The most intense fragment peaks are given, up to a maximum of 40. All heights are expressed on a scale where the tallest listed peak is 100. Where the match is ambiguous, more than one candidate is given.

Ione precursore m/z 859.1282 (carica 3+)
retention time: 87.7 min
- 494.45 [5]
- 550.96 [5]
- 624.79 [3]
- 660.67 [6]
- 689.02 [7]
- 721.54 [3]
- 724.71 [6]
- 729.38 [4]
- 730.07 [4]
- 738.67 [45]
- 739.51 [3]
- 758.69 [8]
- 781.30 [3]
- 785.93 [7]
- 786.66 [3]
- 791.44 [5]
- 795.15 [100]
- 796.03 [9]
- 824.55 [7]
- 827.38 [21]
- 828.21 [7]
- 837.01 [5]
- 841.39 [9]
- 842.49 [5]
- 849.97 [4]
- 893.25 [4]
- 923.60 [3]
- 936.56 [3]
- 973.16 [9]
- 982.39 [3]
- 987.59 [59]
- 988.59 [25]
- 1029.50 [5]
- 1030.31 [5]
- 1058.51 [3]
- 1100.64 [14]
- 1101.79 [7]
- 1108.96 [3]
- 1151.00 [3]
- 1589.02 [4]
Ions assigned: 795.15 (b16++), 987.59 (y9), 738.67 (b15++), 988.59 (y9 13C), 827.38 (y16++), 1100.64 (y10), 973.16 (b19++), 1101.79 (y10 13C), 689.02 (b14++), 660.67 (b13++), 791.44 (y7), 1029.50 (b20++), 550.96 (y10++), 494.45 (y9++), 1589.02 (b16), 893.25 (b18++), 1151.00 (b23++), 624.79 (b12++), 923.60 (b9)
Rank 1: KIGHTGTLDPEVAGVLPVC(+57.02)IGNATR (fairly confident)
Elemental formula: C111H187N33O35S
Mass error: +1.5 ppm
Matched intensity: 76%
Protein's organism: Staphylococcus aureus
Measured neutral mass: 2574.363 Da

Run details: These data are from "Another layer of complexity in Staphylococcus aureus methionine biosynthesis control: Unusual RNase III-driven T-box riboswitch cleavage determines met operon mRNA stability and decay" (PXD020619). Species sampled: Staphylococcus aureus subsp. aureus str. Newman. Conditions of this sample: strain: Newman; material: cells; medium: chemically defined medium without methionine; treatment: methionine addition after methionine deprivation; dose: 10 mM methionine; time: 60 min after methionine addition; method: Orbitrap Elite, label-free. The peptides result from digestion with trypsin. How were the ions fragmented? By CID. Expect fragment mass errors of up to 0.5 m/z.